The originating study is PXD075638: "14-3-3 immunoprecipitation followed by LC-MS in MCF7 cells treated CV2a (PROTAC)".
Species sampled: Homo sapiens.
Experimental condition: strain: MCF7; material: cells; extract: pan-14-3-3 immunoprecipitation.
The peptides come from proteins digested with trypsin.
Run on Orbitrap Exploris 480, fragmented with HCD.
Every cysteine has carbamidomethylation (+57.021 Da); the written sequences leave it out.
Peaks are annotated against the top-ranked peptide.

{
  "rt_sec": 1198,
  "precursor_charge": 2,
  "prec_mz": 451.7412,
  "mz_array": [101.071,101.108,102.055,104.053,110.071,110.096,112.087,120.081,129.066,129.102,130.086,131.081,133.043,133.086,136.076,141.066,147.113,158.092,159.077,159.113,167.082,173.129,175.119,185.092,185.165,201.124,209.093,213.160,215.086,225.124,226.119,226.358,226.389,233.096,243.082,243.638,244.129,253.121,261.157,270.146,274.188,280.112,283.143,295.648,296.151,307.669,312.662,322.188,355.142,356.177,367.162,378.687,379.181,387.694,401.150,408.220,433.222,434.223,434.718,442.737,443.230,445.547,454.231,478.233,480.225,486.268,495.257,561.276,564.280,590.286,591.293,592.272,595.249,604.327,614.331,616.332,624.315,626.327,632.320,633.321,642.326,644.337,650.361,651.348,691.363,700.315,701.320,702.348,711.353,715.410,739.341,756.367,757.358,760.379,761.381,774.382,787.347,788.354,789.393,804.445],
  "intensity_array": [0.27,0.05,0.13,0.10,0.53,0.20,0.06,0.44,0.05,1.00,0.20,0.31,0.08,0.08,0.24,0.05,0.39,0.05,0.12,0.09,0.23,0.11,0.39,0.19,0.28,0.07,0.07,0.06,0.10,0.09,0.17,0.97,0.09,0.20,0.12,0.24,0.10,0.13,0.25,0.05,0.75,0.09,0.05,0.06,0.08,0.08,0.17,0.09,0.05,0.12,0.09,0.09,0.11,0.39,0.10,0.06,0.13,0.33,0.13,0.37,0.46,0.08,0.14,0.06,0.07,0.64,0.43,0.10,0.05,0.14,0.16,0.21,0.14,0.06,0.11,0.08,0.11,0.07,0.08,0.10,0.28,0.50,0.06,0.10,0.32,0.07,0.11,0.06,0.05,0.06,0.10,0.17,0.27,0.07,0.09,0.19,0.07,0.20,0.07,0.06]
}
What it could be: no confident match
Measured neutral mass: 901.468 Da